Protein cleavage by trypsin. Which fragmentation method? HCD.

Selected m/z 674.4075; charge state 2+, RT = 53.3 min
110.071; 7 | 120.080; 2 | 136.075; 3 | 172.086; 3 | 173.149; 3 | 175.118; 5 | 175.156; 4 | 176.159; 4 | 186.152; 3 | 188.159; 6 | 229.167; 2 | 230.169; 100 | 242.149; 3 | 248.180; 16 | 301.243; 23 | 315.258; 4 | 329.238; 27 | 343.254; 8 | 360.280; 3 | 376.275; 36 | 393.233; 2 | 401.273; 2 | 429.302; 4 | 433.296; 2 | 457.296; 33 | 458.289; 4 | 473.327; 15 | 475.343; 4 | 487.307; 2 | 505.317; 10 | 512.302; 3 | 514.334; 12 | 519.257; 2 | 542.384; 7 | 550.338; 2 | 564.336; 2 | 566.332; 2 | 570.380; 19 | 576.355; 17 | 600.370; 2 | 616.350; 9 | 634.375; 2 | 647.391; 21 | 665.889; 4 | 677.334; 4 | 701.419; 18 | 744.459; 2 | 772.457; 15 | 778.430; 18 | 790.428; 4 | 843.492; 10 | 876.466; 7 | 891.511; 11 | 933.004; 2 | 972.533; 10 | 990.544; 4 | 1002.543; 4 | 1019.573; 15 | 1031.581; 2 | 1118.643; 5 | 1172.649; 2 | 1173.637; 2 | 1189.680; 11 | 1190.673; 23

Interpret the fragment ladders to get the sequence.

The uncharged mass of the precursor at m/z 674.4075 (2+) is 1346.800 Da.

We read the y series from the C-terminus, starting from water plus a proton (19.018):
y1 376.275: +357.257 = K(+229.16)
y2 505.317: +129.042 = E
y3 576.355: +71.038 = A
y4 647.391: +71.036 = A
y5 778.430: +131.039 = M
y6 891.511: +113.081 = L/I
y7 1019.573: +128.062 = Q
Subtract the last y ion from the whole peptide (MH+): 328.23 = V with the terminal +229.16

For the b series, read from the N-terminus and start from a proton (1.007):
b1 329.238: +328.231 = V with the terminal +229.16
b2 457.296: +128.058 = Q
b3 570.380: +113.084 = L/I
b4 701.419: +131.039 = M
b5 772.457: +71.038 = A
b6 843.492: +71.035 = A
b7 972.533: +129.041 = E
Last b -> MH+ - H2O (whole peptide): 357.26 = K(+229.16)

The matching peptide is [TMT6plex]-VQLMAAEK[TMT6plex]; 1346.800 Da is its calculated mass. The ladders do not distinguish L from I.

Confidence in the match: very high, 99%
Assignments: 230.169: whole tag, 242.149: int(QL), 301.243: a1, 329.238: b1, 376.275: y1, 429.302: a2, 457.296: b2, 487.307: y2-H2O, 505.317: y2, 542.384: a3, 570.380: b3, 576.355: y3, 647.391: y4, 665.889: precursor-NH3²⁺, 701.419: b4, 744.459: a5, 772.457: b5, 778.430: y5, 843.492: b6, 891.511: y6, 972.533: b7, 1002.543: y7-NH3, 1019.573: y7